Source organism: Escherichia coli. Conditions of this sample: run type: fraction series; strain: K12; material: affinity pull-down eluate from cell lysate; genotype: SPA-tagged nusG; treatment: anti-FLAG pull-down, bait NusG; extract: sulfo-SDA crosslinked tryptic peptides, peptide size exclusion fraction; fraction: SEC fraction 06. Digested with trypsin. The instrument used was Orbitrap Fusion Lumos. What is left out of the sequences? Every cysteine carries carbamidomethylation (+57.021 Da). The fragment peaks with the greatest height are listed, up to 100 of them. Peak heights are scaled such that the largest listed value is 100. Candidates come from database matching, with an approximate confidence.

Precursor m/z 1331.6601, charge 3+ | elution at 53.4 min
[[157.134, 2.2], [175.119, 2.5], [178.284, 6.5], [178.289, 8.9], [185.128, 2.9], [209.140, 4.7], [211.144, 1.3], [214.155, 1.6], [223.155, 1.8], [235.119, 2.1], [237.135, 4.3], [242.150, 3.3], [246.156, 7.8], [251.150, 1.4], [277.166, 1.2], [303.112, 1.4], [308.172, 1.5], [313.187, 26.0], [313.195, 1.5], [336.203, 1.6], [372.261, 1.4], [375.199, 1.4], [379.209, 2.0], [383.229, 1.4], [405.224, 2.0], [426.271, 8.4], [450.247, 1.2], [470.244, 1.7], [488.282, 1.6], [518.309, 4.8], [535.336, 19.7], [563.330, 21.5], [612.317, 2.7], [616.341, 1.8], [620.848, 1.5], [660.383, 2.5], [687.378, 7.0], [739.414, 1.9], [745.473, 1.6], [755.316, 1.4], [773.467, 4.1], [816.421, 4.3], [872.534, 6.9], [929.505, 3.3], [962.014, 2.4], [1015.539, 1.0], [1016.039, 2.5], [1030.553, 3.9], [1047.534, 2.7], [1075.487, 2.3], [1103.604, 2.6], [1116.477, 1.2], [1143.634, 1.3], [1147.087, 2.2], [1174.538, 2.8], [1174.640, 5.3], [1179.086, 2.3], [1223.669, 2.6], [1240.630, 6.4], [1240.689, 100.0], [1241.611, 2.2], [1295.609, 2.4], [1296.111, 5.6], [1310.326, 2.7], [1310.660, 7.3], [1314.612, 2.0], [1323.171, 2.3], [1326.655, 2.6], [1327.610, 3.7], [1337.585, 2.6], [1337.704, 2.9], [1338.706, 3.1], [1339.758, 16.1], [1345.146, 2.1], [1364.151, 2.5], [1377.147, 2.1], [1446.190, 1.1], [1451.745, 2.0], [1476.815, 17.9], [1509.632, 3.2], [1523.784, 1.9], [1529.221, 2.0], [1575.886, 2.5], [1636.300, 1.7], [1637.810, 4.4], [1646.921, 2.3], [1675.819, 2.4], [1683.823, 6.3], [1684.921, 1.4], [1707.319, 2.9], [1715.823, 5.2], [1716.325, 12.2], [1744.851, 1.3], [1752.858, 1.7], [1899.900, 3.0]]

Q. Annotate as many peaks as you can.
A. a2 157.134 | y1 175.119 | b2 185.128 | internal VH-CO 209.140 | internal PL 211.144 | internal IQ-CO 214.155 | internal LH-CO 223.155 | internal HP 235.119 | internal VH 237.135 | internal IQ 242.150 | y2 246.156 | internal LH 251.150 | internal CAA 303.112 | internal AVH 308.172 | b3 313.187 | internal VHV 336.203 | y3 375.199 | internal QLH 379.209 | b4 426.271 | internal PLVC 470.244 | y4 488.282 | a5 535.336 | b5 563.330 | internal PLVCAA 612.317 | y5 616.341 | y11 2+ 620.848 | b6 660.383 | y6 687.378 | a7 745.473 | b7 773.467 | y7 816.421 | b8 872.534 | y8 929.505 | b9-NH3 1015.539 | y9 1030.553 | y19 2+ 1047.534 | b10 1103.604 | y10 1143.634 | b11 1174.640 | y11-NH3 1223.669 | y11 1240.689 | parent-CH4SO 3+ 1310.326 | parent-CH4SO 3+ 13C 1310.660 | b24 2+ 1327.610 | b12 1337.704 | b12 13C 1338.706 | y12 1339.758 | b25 2+ 1377.147 | b13 1451.745 | y13 1476.815 | y14 1575.886 | b15 1637.810 | y15 1646.921 | y31-CH4SO 2+ 1683.823 | y31-NH3 2+ 1707.319 | y31 2+ 1715.823 | y31 2+ 13C 1716.325 | b17 1899.900

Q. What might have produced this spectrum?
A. AIQLHPLVCAAYNADFDGDQM[+15.9949]AVHVPLTLEAQLEAR
Reliability: 0.99

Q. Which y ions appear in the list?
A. y1, y2, y3, y4, y5, y6, y7, y8, y9, y10, y11, y12, y13, y14, y15, y19 and y31.

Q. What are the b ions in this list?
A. b2, b3, b4, b5, b6, b7, b8, b10, b11, b12, b13, b15, b17, b24 and b25.